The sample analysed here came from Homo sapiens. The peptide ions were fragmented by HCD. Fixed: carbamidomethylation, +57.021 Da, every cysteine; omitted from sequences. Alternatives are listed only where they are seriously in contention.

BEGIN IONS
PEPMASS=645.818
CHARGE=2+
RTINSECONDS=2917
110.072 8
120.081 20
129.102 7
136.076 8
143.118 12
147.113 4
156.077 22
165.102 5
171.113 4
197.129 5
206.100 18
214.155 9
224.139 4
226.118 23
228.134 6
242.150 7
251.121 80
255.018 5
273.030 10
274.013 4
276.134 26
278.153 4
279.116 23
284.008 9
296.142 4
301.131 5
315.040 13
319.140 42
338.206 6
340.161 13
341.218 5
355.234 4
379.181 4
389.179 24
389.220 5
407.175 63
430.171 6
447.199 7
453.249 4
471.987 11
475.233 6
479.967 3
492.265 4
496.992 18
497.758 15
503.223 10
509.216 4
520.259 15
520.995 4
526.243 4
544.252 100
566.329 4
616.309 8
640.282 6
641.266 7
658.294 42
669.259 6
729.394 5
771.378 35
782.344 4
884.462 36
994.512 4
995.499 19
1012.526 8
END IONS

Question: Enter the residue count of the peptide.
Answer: Residues: 10.

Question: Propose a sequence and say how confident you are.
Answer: MFQLINPQYH
Certainty: confident
Alternative assignments: nothing close

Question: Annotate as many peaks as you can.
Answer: 110.072 immonium H, 120.081 immonium F, 136.076 immonium Y, 156.077 y1, 214.155 int(QL-CO), 226.118 int(PQ), 228.134 int(IN), 242.150 int(QL), 251.121 a2, 276.134 int(FQ), 279.116 b2, 301.131 y2-H2O, 319.140 y2, 340.161 int(NPQ), 341.218 int(LIN), 355.234 int(QLI), 379.181 a3, 389.179 int(PQY), 389.220 int(FQL), 407.175 b3, 430.171 y3-NH3, 447.199 y3, 453.249 int(INPQ), 492.265 a4, 503.223 int(NPQY), 520.259 b4, 526.243 y4-H2O, 544.252 y4, 641.266 y5-NH3, 658.294 y5, 771.378 y6, 884.462 y7, 995.499 y8-NH3, 1012.526 y8

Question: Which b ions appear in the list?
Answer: b2, b3 and b4.

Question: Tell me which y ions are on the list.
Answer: y1, y2, y3, y4, y5, y6, y7 and y8.